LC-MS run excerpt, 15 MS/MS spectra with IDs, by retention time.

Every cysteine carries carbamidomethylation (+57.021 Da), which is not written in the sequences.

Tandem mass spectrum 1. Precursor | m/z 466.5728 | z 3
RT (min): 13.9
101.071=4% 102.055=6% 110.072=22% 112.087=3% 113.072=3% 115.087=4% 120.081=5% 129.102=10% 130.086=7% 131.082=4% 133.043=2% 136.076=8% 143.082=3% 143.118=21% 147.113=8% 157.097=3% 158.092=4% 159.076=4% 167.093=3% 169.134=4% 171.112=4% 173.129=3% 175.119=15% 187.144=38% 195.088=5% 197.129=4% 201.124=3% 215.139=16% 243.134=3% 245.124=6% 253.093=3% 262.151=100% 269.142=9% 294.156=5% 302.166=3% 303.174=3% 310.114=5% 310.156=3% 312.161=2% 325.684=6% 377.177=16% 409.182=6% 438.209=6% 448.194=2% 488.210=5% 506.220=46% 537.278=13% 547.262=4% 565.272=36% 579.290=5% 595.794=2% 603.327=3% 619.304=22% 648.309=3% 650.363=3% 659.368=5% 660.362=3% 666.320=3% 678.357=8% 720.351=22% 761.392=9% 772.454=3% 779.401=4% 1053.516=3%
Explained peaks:
y2 262.151
y4 506.220
IT-CO internal 187.144
b6 565.272
immonium H 110.072
y6 720.351
y5 619.304
IT internal 215.139
y3 377.177
y1 175.119
a6 537.278
a2 129.102
b8-H2O 761.392
b7 678.357
b4 409.182
y2-NH3 245.124
immonium E 102.055
GHD internal 310.114
b3 294.156
y4-H2O 488.210
GH internal 195.088
IT-H2O internal 197.129
y1-NH3 158.092
b8 779.401
b6-H2O 547.262
IE internal 243.134
HD internal 253.093
GH-CO internal 167.093
a7 650.363
immonium R-NH3 112.087
b2 157.097
y5²⁺ 310.156
b5-H2O 448.194
Best candidate: VGHDGVITIEDSR
Confidence: 99%
Competing matches: n/a
Intensity explained: 76%

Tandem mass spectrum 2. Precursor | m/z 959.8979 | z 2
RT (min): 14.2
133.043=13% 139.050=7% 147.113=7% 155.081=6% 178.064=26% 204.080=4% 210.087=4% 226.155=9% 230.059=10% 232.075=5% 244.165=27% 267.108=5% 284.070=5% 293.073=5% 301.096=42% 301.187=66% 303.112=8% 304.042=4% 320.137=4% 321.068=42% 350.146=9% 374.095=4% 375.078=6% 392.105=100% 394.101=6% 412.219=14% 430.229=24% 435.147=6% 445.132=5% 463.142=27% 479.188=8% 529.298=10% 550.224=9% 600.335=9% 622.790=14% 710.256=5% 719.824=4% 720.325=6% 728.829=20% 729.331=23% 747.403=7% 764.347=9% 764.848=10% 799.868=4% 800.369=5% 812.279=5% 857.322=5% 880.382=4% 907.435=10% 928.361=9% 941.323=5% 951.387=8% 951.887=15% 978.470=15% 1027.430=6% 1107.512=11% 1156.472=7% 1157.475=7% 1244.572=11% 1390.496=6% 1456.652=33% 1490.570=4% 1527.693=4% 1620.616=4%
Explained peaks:
b3 392.105
y3 301.187
b2 321.068
y13 1456.652
y2 244.165
b4 463.142
y4 430.229
y13²⁺ isotope 729.331
y13²⁺ 728.829
y9 978.470
precursor-NH3²⁺ isotope 951.887
y4-H2O 412.219
y11²⁺ 622.790
a1 133.043
y11 1244.572
y10 1107.512
y14²⁺ isotope 764.848
y5 529.298
y8 907.435
y6 600.335
y14²⁺ 764.347
y2-H2O 226.155
PDH internal 350.146
PDHEA internal 550.224
precursor-NH3²⁺ 951.387
PDHE internal 479.188
CAA internal 303.112
y1 147.113
y7 747.403
GP internal 155.081
a4 435.147
y13-H2O²⁺ isotope 720.325
b12 1390.496
a2 293.073
b7 812.279
y15²⁺ isotope 800.369
b8 941.323
CA internal 232.075
HE internal 267.108
PDHEAC internal 710.256
b4-H2O 445.132
y13-H2O²⁺ 719.824
y15²⁺ 799.868
CA-CO internal 204.080
y14 1527.693
b3-H2O 374.095
Best candidate: CCAAPDHEACFAVEGPK
Confidence: 99%
Competing matches: n/a
Intensity explained: 80%

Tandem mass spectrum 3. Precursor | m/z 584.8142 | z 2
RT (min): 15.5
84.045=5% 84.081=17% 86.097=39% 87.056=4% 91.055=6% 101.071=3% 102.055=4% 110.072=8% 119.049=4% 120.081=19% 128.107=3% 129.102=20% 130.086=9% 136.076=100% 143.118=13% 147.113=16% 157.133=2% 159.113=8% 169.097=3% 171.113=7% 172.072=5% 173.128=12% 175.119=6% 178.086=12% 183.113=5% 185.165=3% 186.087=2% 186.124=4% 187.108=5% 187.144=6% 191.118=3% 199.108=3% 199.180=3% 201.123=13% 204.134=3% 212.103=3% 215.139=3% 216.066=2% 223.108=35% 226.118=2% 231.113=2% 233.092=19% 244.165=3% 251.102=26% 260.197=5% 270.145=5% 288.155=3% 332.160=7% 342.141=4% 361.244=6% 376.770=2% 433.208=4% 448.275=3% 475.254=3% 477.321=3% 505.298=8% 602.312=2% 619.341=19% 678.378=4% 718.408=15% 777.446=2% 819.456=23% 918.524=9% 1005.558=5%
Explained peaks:
immonium Y 136.076
immonium L/I 86.097
a2 223.108
b2 251.102
y8 819.456
y1-H2O 129.102
y6 619.341
b2-H2O 233.092
immonium K-NH3 84.081
y1 147.113
y7 718.408
VT internal 201.123
VT-CO internal 173.128
y9 918.524
y1-NH3 130.086
SV-CO internal 159.113
y5 505.298
b3-H2O 332.160
y3 361.244
TL-CO internal 187.144
y2 260.197
SV internal 187.108
y10 1005.558
SVT-H2O internal 270.145
VT-H2O internal 183.113
NG internal 172.072
b4-H2O 433.208
immonium N 87.056
TL internal 215.139
y4 448.275
SVT internal 288.155
SV-H2O internal 169.097
y6-NH3 602.312
Best candidate: YSVTVNGSTLK
Confidence: 99%
Competing matches: n/a
Intensity explained: 76%

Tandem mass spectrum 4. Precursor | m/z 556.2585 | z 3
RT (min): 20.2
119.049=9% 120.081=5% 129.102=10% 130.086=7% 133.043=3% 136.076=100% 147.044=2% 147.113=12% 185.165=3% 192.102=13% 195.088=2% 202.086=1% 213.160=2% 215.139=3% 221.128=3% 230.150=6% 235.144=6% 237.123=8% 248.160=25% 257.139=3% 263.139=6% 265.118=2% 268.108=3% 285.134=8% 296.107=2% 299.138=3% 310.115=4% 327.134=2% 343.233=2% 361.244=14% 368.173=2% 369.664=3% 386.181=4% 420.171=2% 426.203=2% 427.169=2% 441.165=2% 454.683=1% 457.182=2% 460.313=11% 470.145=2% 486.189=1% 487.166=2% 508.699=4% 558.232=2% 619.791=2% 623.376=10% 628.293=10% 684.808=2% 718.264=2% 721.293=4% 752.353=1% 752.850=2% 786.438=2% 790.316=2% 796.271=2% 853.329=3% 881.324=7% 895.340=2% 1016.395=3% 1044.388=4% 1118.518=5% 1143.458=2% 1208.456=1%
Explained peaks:
immonium Y 136.076
y2 248.160
y3 361.244
y1 147.113
y4 460.313
y5 623.376
y1-H2O 129.102
y10²⁺ 628.293
a2 237.123
FH internal 285.134
y1-NH3 130.086
b7 881.324
YV internal 263.139
y2-H2O 230.150
YV-CO internal 235.144
immonium F 120.081
y9 1118.518
HGD internal 310.115
b6 721.293
b8 1044.388
TFH internal 386.181
immonium C(cam) 133.043
LT internal 215.139
FH-CO internal 257.139
a7 853.329
YY-CO internal 299.138
VL-CO internal 185.165
a8 1016.395
YY internal 327.134
y6 786.438
HG internal 195.088
FHGD internal 457.182
VL internal 213.160
b2 265.118
b7²⁺ 441.165
YYV internal 426.203
y3-H2O 343.233
y12²⁺ isotope 752.850
CYY internal 487.166
HGDC internal 470.145
TFH-H2O internal 368.173
y12²⁺ 752.353
Best candidate: YTFHGDCYYVLTK
Confidence: 99%
Competing matches: n/a
Intensity explained: 83%

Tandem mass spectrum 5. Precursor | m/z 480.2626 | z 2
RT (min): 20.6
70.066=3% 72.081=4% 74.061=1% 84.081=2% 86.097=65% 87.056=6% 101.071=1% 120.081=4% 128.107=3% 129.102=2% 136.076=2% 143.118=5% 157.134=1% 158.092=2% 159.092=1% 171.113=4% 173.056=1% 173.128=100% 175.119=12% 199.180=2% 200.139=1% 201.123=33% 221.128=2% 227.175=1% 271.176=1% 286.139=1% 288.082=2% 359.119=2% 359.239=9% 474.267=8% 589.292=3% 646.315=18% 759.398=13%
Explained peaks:
a2 173.128
immonium L/I 86.097
b2 201.123
y6 646.315
y7 759.398
y1 175.119
y3 359.239
y4 474.267
LG-CO internal 143.118
LG internal 171.113
y5 589.292
LL-CO internal 199.180
y1-NH3 158.092
GDD internal 288.082
GDDA internal 359.119
y2-NH3 271.176
GD internal 173.056
LGD internal 286.139
LL internal 227.175
Best candidate: SLLGDDALR
Confidence: 99%
Competing matches: n/a
Intensity explained: 89%

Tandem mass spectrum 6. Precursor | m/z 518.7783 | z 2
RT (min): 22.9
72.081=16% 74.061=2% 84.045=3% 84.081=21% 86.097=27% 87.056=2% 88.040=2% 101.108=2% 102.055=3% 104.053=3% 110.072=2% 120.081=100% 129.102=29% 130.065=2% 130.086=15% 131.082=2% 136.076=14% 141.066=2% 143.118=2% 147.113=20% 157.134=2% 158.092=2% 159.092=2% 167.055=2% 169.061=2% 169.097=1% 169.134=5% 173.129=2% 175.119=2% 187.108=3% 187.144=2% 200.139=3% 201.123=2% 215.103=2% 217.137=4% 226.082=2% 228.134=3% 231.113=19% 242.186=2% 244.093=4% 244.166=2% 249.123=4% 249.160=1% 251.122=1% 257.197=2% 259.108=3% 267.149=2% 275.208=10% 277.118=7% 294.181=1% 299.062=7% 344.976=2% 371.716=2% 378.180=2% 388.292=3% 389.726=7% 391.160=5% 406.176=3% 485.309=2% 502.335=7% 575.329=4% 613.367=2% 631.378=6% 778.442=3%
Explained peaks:
immonium F 120.081
y1-H2O 129.102
immonium L/I 86.097
immonium K-NH3 84.081
y1 147.113
a2 231.113
y1-NH3 130.086
y2 275.208
y6²⁺ 389.726
y4 502.335
FE internal 277.118
y5 631.378
FEN internal 391.160
FE-CO internal 249.123
EN internal 244.093
immonium E 102.055
NI-CO internal 200.139
b3 406.176
b2 259.108
y3 388.292
a1 84.045
NI internal 228.134
y6 778.442
y5-H2O 613.367
y2-H2O 257.197
IK internal 242.186
y4-NH3 485.309
immonium N 87.056
EN-H2O internal 226.082
a3 378.180
immonium K 101.108
Best candidate: (pyro)-QFFENIKK
Confidence: 99%
Competing matches: n/a
Intensity explained: 76%

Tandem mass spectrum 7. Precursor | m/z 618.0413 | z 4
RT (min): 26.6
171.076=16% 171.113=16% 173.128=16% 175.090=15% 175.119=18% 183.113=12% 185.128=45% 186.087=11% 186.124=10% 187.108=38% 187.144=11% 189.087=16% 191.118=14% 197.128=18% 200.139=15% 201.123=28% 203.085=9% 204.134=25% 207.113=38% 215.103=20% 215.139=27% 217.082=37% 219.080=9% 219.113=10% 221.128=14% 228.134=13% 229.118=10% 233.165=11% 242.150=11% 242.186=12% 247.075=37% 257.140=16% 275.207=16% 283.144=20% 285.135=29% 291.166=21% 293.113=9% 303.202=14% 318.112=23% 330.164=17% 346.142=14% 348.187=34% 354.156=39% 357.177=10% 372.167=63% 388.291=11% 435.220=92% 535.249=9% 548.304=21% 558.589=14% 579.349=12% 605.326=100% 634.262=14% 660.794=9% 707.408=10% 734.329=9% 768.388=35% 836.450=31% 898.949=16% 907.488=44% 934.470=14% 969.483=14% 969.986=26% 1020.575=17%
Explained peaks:
y7 605.326
y5 435.220
b3 372.167
b3-H2O 354.156
a2 207.113
y2-NH3 187.108
y8 768.388
y4 348.187
y2 204.134
y3 291.166
y6 548.304
b5 634.262
y2-H2O 186.124
Best candidate: SFHFDDKDDKTFAFYGLSGSGK
Confidence: 90%
Competing matches: n/a
Intensity explained: 38%

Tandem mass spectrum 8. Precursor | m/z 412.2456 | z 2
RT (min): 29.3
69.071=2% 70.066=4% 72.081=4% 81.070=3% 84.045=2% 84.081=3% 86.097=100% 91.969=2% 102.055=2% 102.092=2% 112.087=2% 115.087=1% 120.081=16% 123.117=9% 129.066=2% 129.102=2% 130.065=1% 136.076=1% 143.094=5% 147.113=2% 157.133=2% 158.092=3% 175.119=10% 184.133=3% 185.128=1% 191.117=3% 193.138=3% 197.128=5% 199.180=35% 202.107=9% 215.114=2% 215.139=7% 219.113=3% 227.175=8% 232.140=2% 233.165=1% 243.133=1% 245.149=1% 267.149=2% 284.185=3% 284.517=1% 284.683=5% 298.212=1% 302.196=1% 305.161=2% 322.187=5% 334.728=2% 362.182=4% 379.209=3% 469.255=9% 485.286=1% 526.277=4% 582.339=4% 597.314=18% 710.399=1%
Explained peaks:
immonium L/I 86.097
a2 199.180
y5 597.314
immonium F 120.081
y1 175.119
b2 227.175
y4 526.277
y3-NH3 362.182
AF internal 219.113
y1-NH3 158.092
y3 379.209
AF-CO internal 191.117
y2-NH3 215.114
immonium R-NH3 112.087
IA-CO internal 157.133
y2 232.140
y6 710.399
b3 298.212
IA internal 185.128
Best candidate: LIAFFGR
Confidence: 98%
Competing matches: n/a
Intensity explained: 66%

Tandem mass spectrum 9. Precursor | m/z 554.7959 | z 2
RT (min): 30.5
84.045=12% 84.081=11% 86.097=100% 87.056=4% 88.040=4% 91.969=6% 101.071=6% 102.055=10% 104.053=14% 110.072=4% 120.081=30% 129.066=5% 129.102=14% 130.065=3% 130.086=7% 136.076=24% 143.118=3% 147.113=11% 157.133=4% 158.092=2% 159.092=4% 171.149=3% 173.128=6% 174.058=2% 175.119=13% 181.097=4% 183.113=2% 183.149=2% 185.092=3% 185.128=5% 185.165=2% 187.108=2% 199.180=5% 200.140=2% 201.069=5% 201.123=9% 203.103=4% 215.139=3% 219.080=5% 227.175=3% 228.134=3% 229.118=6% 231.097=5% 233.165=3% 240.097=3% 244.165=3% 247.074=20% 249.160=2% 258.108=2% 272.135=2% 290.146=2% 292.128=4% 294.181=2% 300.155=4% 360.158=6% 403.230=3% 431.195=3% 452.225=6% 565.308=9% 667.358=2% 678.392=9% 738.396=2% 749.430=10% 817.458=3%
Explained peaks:
immonium L/I 86.097
immonium Y 136.076
b2 247.074
immonium M 104.053
y1 175.119
y6 749.430
y5 678.392
y4 565.308
DI-CO internal 201.123
b3 360.158
y3 452.225
DI internal 229.118
IA internal 185.128
a2 219.080
LL-CO internal 199.180
IA-CO internal 157.133
immonium N 87.056
DIA internal 300.155
immonium D 88.040
LL internal 227.175
b4 431.195
y1-NH3 158.092
y2-NH3 272.135
Best candidate: MDIALLYNR
Confidence: 99%
Competing matches: n/a
Intensity explained: 56%

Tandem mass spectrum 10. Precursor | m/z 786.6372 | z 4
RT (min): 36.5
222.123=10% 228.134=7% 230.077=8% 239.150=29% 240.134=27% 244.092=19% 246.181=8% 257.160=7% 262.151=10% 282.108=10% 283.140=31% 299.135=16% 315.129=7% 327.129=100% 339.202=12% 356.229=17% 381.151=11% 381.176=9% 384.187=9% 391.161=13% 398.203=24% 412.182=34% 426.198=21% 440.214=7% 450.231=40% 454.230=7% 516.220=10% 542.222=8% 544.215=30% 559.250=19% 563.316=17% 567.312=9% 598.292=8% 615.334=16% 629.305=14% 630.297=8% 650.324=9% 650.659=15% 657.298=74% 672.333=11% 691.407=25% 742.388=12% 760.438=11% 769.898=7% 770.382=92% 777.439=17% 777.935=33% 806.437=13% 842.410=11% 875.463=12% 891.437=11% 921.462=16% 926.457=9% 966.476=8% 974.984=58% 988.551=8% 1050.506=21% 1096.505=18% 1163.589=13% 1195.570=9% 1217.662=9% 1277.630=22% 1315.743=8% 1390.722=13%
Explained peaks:
PDN internal 327.129
b7 770.382
b6 657.298
y17²⁺ 974.984
y4 450.231
PANE internal 412.182
PAN internal 283.140
b5 544.215
y6 691.407
y11 1277.630
PDNV internal 426.198
y9 1050.506
NE internal 244.092
PANEF internal 559.250
b10 1096.505
y5 563.316
y8 921.462
y17³⁺ isotope 650.659
a6 629.305
NEF internal 391.161
y12 1390.722
y7 806.437
y10 1163.589
a7 742.388
b4 381.151
PANEFL internal 672.333
a5 516.220
y2 262.151
y16²⁺ 926.457
y17³⁺ 650.324
b11 1195.570
b11²⁺ 598.292
y17-NH3²⁺ 966.476
DN internal 230.077
LN internal 228.134
ANE internal 315.129
LPDN internal 440.214
Best candidate: AHGDYILPDNVPANEFLNLEDDKISTSR
Confidence: 99%
Competing matches: n/a
Intensity explained: 71%
Probably co-isolated: QKVDLLDAAQMLVK/2 at m/z 786.45, with y2 246.181, b2 257.160, b3 356.229, y7 760.438, y8 875.463, y9 988.551

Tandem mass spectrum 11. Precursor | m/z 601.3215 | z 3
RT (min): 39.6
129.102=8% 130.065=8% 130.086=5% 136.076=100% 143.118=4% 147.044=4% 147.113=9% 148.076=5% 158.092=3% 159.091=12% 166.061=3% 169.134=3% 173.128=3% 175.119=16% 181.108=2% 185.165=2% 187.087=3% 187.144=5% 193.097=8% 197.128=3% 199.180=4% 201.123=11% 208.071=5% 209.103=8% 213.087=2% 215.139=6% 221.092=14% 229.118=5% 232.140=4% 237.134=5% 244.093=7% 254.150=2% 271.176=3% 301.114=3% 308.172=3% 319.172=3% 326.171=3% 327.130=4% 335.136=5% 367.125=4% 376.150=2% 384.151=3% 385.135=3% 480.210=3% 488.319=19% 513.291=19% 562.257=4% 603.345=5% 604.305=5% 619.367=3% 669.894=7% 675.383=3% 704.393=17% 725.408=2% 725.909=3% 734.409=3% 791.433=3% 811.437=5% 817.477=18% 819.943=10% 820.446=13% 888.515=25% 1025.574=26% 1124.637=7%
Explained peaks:
immonium Y 136.076
y9 1025.574
y8 888.515
y4 488.319
y9²⁺ 513.291
y7 817.477
y6 704.393
y1 175.119
b2 221.092
y15²⁺ isotope 820.446
SL internal 201.123
y15²⁺ 819.943
a2 193.097
HA internal 209.103
y10 1124.637
NE internal 244.093
y12²⁺ 669.894
TL internal 215.139
y15-NH3²⁺ 811.437
b3 335.136
y5 603.345
VH internal 237.134
TL-CO internal 187.144
y14²⁺ 791.433
y11²⁺ 619.367
SL-CO internal 173.128
GNE internal 301.114
VHA internal 308.172
y13-H2O²⁺ isotope 725.909
y1-NH3 158.092
TL-H2O internal 197.128
y2-NH3 271.176
y13²⁺ 734.409
y13-H2O²⁺ 725.408
HA-CO internal 181.108
Best candidate: YGNETLVHAITDSLLR
Confidence: 99%
Competing matches: n/a
Intensity explained: 76%

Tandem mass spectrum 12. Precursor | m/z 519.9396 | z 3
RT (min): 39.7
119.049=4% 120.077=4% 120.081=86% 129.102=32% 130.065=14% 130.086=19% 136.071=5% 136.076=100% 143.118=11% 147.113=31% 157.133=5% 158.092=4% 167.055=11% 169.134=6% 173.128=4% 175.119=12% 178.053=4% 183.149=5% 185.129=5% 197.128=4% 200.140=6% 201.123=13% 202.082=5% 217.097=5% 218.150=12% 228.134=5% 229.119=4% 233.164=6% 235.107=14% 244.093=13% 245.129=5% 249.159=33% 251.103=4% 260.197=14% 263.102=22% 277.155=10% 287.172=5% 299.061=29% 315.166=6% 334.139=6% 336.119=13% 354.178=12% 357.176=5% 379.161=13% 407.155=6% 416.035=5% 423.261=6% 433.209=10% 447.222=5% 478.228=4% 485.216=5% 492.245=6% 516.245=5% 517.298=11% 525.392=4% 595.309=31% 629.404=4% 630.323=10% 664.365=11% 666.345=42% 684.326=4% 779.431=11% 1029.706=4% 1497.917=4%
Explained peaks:
immonium Y 136.076
y6 666.345
a2 249.159
y1-H2O 129.102
y5 595.309
y1 147.113
y1-NH3 130.086
y2 260.197
GDY internal 336.119
AGD internal 244.093
y7 779.431
b2 277.155
b7-H2O 630.323
y3 423.261
SGGL internal 315.166
AGDY internal 407.155
SGG internal 202.082
GGL internal 228.134
y8-NH3²⁺ 447.222
LAGD internal 357.176
b5 478.228
Best candidate: IYSGGLGMLAGDYLK
Confidence: 99%
Competing matches: n/a
Intensity explained: 50%

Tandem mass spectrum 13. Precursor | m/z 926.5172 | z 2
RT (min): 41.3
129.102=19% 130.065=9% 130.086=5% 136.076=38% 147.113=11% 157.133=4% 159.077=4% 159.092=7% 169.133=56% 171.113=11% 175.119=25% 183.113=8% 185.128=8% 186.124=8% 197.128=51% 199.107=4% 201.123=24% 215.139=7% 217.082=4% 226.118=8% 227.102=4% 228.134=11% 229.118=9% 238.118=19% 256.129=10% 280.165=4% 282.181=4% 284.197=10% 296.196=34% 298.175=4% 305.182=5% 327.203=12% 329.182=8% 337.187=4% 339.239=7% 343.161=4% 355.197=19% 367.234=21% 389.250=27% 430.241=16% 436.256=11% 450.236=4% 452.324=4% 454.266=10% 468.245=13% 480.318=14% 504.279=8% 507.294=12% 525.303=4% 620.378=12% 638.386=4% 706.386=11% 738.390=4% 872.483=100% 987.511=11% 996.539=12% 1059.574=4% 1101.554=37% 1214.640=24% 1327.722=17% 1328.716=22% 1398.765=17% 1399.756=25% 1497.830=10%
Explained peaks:
y8 872.483
PV-CO internal 169.133
PV internal 197.128
y10 1101.554
PVV internal 296.196
y3 389.250
y1 175.119
VT internal 201.123
y11 1214.640
y12 isotope 1328.716
PVVA internal 367.234
b3-H2O 238.118
b4 355.197
y12 1327.722
y13 1398.765
PVVAL internal 480.318
b7-H2O 620.378
b6-H2O 507.294
a4 327.203
VA internal 171.113
y9 987.511
a3 228.134
b5-H2O 436.256
b3 256.129
VAL internal 284.197
b5 454.266
y14 1497.830
DL internal 229.118
AL internal 185.128
VT-H2O internal 183.113
y4 504.279
LT internal 215.139
TPV internal 298.175
TP internal 199.107
AL-CO internal 157.133
b11-H2O 1059.574
b7 638.386
b6 525.303
IND internal 343.161
TPV-H2O internal 280.165
b4-H2O 337.187
b2 159.077
Best candidate: GTPVVALINDPVTADLTR
Confidence: 99%
Competing matches: n/a
Intensity explained: 76%

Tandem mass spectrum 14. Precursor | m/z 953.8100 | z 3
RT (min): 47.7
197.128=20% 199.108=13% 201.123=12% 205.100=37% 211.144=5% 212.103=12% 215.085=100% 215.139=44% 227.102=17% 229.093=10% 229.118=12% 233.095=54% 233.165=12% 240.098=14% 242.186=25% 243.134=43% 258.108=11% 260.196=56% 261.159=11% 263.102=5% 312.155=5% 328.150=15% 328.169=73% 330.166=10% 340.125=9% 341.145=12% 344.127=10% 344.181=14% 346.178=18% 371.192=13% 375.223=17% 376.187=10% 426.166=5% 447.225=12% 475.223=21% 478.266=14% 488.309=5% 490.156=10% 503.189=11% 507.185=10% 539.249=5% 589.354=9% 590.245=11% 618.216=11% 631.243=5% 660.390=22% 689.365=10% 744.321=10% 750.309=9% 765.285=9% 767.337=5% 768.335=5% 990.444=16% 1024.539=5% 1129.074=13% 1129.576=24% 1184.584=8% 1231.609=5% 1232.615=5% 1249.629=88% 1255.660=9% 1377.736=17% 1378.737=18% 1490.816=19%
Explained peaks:
b2-H2O 215.085
y11 1249.629
b3-H2O 328.169
y2 260.196
b2 233.095
TL internal 215.139
LE internal 243.134
a2 205.100
y2-H2O 242.186
y20²⁺ isotope 1129.576
y6 660.390
b4 475.223
TL-H2O internal 197.128
y13 1490.816
b3 346.178
y12 isotope 1378.737
y3 375.223
PE internal 227.102
y12 1377.736
PET internal 328.150
EQ-H2O internal 240.098
TLE internal 344.181
y20²⁺ 1129.074
LEQ internal 371.192
PE-CO internal 199.108
LD internal 229.118
LD-CO internal 201.123
FI-CO internal 233.165
a4 447.225
FI internal 261.159
EQ internal 258.108
PETFD internal 590.245
DFI internal 376.187
TLD internal 330.166
GGN internal 229.093
y12²⁺ 689.365
y5 589.354
y21-NH3²⁺ 1184.584
y11-NH3 1232.615
YDF internal 426.166
y11-H2O 1231.609
y4 488.309
YDFI internal 539.249
TLD-H2O internal 312.155
DF internal 263.102
Best candidate: MTLEQGGNYDFILKPETFDATLDLK
Confidence: 99%
Competing matches: n/a
Intensity explained: 85%

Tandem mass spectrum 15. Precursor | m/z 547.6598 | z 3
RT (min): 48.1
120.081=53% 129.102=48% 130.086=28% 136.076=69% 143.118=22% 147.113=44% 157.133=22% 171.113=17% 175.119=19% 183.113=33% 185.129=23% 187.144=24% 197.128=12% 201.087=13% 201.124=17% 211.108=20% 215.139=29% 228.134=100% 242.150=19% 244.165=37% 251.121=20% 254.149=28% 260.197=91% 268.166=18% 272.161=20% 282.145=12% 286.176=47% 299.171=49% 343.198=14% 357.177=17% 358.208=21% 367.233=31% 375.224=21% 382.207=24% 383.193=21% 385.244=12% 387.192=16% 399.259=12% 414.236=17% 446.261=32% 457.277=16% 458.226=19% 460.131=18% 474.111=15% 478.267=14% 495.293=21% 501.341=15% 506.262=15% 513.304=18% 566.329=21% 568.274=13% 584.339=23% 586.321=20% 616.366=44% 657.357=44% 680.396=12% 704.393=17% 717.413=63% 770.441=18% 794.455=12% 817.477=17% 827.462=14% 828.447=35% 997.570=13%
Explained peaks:
b2 228.134
y2 260.197
y7 717.413
b3 299.171
y1-H2O 129.102
ALT internal 286.176
y1 147.113
y6 616.366
y8-NH3 828.447
y4 446.261
y1-NH3 130.086
TGL-H2O internal 254.149
b5-H2O 495.293
y3 375.224
b2-NH3 211.108
TGL internal 272.161
GLA internal 242.150
ALT-H2O internal 268.166
b5 513.304
GLAD internal 357.177
y8-H2O²⁺ 414.236
TGLA internal 343.198
y8-H2O 827.462
y10-H2O 997.570
ALTL internal 399.259
b3-NH3 282.145
b7-NH3 680.396
TLAV internal 385.244
Best candidate: LNALTLAVQTGLADIK
Confidence: 98%
Competing matches: n/a
Intensity explained: 51%

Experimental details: Peptides were produced with trypsin as the protease. MS/MS on Q Exactive, fragmentation by HCD.